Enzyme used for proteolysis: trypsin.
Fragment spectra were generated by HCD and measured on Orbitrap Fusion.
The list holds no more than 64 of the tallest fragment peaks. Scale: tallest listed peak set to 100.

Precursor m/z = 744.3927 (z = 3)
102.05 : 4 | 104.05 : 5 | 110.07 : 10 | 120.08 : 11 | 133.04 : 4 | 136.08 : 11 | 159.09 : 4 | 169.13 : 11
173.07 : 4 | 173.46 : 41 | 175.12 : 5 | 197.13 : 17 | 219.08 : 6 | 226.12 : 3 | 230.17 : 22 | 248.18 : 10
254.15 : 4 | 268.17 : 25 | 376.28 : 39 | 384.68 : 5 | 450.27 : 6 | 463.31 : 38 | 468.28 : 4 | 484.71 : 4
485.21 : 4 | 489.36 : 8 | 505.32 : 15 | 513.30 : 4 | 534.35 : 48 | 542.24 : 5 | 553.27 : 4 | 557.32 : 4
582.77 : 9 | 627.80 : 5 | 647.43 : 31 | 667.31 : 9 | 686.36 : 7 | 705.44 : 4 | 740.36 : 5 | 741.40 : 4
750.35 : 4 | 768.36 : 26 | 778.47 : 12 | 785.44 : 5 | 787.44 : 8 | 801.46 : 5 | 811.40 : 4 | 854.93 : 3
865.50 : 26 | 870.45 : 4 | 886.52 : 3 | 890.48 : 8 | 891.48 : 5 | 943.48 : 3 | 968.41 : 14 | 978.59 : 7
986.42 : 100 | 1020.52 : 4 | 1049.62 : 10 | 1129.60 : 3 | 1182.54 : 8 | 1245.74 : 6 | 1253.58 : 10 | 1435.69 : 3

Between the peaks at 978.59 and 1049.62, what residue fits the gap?
It works out to 71.03, which fits alanine (A) (residue mass 71.04).

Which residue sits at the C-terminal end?
Lysine (K).

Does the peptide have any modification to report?
Yes. Present: a TMT 6/10/11-plex tag on the N-terminus, carbamidomethylation on C2, dioxidation on W5 and a TMT 6/10/11-plex tag on K15.

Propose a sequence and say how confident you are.
(+229.16)-YC(+57.02)NTW(+31.99)PVAISMLASK(+229.16) (90%)

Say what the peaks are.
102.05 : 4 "?" | 104.05 : 5 "M immonium" | 110.07 : 10 "?" | 120.08 : 11 "?" | 133.04 : 4 "C(cam) immonium" | 136.08 : 11 "Y immonium" | 159.09 : 4 "W immonium" | 169.13 : 11 "internal PV-CO"
173.07 : 4 "?" | 173.46 : 41 "?" | 175.12 : 5 "?" | 197.13 : 17 "internal PV" | 219.08 : 6 "?" | 226.12 : 3 "?" | 230.17 : 22 "intact tag" | 248.18 : 10 "?"
254.15 : 4 "?" | 268.17 : 25 "internal PVA" | 376.28 : 39 "y1" | 384.68 : 5 "?" | 450.27 : 6 "?" | 463.31 : 38 "y2" | 468.28 : 4 "internal PVAIS" | 484.71 : 4 "?"
485.21 : 4 "?" | 489.36 : 8 "?" | 505.32 : 15 "?" | 513.30 : 4 "?" | 534.35 : 48 "y3" | 542.24 : 5 "?" | 553.27 : 4 "b2" | 557.32 : 4 "?"
582.77 : 9 "?" | 627.80 : 5 "?" | 647.43 : 31 "y4" | 667.31 : 9 "b3" | 686.36 : 7 "?" | 705.44 : 4 "?" | 740.36 : 5 "a4" | 741.40 : 4 "?"
750.35 : 4 "b4-H2O" | 768.36 : 26 "b4" | 778.47 : 12 "y5" | 785.44 : 5 "?" | 787.44 : 8 "?" | 801.46 : 5 "?" | 811.40 : 4 "?" | 854.93 : 3 "?"
865.50 : 26 "y6" | 870.45 : 4 "?" | 886.52 : 3 "?" | 890.48 : 8 "?" | 891.48 : 5 "?" | 943.48 : 3 "?" | 968.41 : 14 "b5-H2O" | 978.59 : 7 "y7"
986.42 : 100 "b5" | 1020.52 : 4 "?" | 1049.62 : 10 "y8" | 1129.60 : 3 "?" | 1182.54 : 8 "b7" | 1245.74 : 6 "y10" | 1253.58 : 10 "b8" | 1435.69 : 3 "b10-H2O"